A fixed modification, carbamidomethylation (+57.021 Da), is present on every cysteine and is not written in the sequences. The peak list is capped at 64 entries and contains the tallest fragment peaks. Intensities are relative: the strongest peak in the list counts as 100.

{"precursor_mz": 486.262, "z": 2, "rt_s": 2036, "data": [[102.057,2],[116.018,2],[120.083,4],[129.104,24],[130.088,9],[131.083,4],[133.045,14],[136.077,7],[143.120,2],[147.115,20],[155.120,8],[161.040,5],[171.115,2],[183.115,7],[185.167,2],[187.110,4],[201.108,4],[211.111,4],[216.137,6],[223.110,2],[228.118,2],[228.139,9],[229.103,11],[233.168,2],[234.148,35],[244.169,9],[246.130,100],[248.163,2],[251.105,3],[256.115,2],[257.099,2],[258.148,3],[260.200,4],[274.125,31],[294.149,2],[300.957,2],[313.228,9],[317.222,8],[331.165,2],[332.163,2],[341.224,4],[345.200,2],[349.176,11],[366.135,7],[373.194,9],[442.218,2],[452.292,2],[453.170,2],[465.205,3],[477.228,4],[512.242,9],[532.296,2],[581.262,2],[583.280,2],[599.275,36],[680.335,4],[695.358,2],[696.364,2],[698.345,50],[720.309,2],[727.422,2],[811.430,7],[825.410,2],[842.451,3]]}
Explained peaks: y1 (147.115); b2 (211.111); b5 (583.280); b6 (696.364); b7 (825.410); y1-H2O (129.104); y1-NH3 (130.088); y2-H2O (258.148); a2 (183.115); imm E (102.057)
Candidates:
- LN(-nh3)DKELEK (0.25)
- none of these (0.75)
Precursor neutral mass: 970.509 Da

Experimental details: Sample details: material: bacterial cells; medium: meat simulation medium; time: exponential growth phase. The proteins had been digested by trypsin. Which instrument and fragmentation? Q Exactive HF-X and HCD.